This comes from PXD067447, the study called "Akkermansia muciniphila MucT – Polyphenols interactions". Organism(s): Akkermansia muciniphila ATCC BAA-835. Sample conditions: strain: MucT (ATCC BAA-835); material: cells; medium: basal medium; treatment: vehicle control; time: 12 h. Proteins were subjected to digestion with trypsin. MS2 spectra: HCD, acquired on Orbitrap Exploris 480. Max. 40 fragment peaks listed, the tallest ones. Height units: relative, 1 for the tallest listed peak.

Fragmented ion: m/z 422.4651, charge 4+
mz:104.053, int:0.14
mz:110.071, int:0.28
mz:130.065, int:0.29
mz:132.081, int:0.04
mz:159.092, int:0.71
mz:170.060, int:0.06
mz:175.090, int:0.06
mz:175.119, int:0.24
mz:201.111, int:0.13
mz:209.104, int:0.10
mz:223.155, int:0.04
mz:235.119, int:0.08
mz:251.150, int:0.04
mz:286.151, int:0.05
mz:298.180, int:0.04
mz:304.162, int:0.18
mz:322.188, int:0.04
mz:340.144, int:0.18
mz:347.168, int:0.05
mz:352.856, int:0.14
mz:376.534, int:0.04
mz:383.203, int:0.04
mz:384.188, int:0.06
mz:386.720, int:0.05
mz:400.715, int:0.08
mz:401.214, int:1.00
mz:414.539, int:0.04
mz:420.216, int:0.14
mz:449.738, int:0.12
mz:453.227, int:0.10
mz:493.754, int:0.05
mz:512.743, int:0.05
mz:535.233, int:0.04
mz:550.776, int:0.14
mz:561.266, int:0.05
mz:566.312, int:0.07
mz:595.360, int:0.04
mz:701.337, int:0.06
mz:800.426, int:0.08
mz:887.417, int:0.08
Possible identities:
  MAHILPHWNWPER - secure
Modified residues: none
Calculated mass: 1685.8249 Da
Precursor mass error: +3.8 ppm
Matched intensity: 79%
Bond coverage: 10 of 12
Taxon: Akkermansia muciniphila
Observed mass: 1685.831 Da
Order taken from the database: M1-H3
Explained peaks: [(175.119, "y1 +R"), (304.162, "y2 +E"), (401.214, "y3 +P"), (201.111, "y3²⁺"), (701.337, "y5 +NW"), (887.417, "y6 +W"), (512.743, "y7²⁺ +H"), (561.266, "y8²⁺ +P"), (340.144, "b3 +MAH"), (453.227, "b4 +I"), (566.312, "b5 +L"), (800.426, "b7 +PH"), (400.715, "b7²⁺"), (493.754, "b8²⁺ +W"), (550.776, "b9²⁺ +N"), (286.151, "y2-H2O"), (383.203, "y3-H2O"), (384.188, "y3-NH3"), (175.090, "a2"), (209.104, "int AH"), (223.155, "int HI-CO"), (235.119, "int PH"), (251.150, "int HI"), (322.188, "int AHI"), (104.053, "Imm-M"), (110.071, "Imm-H"), (159.092, "Imm-W")]